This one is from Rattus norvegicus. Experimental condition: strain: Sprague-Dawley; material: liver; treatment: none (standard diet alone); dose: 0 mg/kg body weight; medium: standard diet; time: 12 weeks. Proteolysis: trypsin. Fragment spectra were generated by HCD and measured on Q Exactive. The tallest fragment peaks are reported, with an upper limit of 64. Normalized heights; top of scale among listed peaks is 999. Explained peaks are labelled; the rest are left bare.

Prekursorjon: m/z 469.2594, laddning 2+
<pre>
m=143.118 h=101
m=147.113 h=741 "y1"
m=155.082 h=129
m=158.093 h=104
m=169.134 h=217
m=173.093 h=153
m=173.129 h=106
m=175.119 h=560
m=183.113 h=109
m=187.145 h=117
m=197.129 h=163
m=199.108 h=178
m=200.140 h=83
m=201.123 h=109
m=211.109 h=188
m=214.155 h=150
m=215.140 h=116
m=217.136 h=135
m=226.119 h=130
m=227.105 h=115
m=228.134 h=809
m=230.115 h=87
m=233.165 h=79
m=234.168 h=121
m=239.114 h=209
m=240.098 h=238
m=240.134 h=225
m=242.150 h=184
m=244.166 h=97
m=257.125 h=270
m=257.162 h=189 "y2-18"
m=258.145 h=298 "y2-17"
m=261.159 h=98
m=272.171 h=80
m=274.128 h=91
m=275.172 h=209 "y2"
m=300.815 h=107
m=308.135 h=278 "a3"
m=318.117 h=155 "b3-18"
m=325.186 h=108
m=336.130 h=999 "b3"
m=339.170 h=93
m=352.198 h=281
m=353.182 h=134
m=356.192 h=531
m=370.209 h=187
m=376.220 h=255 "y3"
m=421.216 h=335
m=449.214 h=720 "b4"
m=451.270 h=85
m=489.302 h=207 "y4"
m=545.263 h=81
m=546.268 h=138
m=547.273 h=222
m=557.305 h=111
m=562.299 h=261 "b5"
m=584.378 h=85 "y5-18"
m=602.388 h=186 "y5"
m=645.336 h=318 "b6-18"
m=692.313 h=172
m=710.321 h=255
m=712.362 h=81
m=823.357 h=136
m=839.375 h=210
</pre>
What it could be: {"[Gln->pyro-Glu]-QSHLLTQK": "high"}
Modified residues: cyclisation to pyroglutamate on the N-terminus
Theoretical neutral mass: 936.5029 Da
Bonds covered: 5 of 7
From protein: 5-formyltetrahydrofolate cyclo-ligase (Mthfs, A0ABK0LXC0)
Neutral mass: 936.504 Da